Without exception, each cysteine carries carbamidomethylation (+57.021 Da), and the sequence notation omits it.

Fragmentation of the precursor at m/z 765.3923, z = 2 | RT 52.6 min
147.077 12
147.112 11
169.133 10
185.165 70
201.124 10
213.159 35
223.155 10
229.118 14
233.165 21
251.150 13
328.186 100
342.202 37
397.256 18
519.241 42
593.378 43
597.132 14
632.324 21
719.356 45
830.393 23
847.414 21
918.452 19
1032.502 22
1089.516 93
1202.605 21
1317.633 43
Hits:
1) VIDLGNAQSLDQEK: 99%
Molecular formula: C64H108N18O25
Calculated mass: 1528.7733 Da
Cleavages seen: 10 of 13
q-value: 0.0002
Taxon: Mus musculus
Measured neutral mass: 1528.770 Da
Residues the ladder does not order: V1-I2, D11-E13
Ions assigned: 147.112 (y1) | 185.165 (a2) | 201.124 (internal SL) | 213.159 (b2) | 229.118 (internal ID) | 328.186 (b3) | 342.202 (internal IDL) | 519.241 (y4) | 632.324 (y5) | 719.356 (y6) | 830.393 (y7-NH3) | 847.414 (y7) | 918.452 (y8) | 1032.502 (y9) | 1089.516 (y10) | 1202.605 (y11) | 1317.633 (y12)

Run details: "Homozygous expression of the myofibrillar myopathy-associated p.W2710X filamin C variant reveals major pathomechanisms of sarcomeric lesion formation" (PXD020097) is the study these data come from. The sample under study is from Mus musculus. Enzyme: trypsin. The experiment used Q Exactive as its mass spectrometer.